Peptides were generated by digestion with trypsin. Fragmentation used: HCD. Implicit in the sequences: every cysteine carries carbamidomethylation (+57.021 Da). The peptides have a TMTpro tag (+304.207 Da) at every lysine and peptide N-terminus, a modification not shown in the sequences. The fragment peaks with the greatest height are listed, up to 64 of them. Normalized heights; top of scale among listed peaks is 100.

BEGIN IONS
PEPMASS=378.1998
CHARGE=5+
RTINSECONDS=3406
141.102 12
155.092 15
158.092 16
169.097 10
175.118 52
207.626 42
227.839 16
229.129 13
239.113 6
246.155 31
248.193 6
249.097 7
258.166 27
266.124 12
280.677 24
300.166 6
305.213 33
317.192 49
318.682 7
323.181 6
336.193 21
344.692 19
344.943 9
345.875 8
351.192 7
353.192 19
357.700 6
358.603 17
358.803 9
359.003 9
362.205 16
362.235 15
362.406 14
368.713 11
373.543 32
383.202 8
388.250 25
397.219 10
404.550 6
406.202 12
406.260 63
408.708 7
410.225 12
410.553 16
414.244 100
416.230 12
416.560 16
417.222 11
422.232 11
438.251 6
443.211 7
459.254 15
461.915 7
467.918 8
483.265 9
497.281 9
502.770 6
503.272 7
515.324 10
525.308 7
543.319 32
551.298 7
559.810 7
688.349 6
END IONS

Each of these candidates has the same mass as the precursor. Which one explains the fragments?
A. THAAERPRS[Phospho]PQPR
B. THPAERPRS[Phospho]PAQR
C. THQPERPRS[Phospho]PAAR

Answer: C
In terms of matched b and y ions, the counts are 4 for A, 3 for B and 9 for C.

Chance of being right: 99%
Identified fragments:
- 141.102: int(PA-CO)
- 158.092: y_1-NH3
- 169.097: int(PA)
- 175.118: y_1
- 207.626: y_4^2
- 229.129: y_2-NH3
- 246.155: y_2
- 266.124: int(HQ)
- 300.166: y_3-NH3
- 305.213: whole tag
- 317.192: y_3
- 336.193: b_3^2
- 358.603: precursor-H3PO4^5
- 358.803: precursor-H3PO4^5+i
- 359.003: precursor-H3PO4^5+2i
- 368.713: y_7-H3PO4^2
- 383.202: int(PER)
- 397.219: y_4-NH3
- 406.202: y_10^3
- 406.260: b_1
- 414.244: y_4
- 483.265: y_5-H3PO4
- 515.324: a_2
- 525.308: b_2-H2O
- 543.319: b_2
- 559.810: y_10-H3PO4^2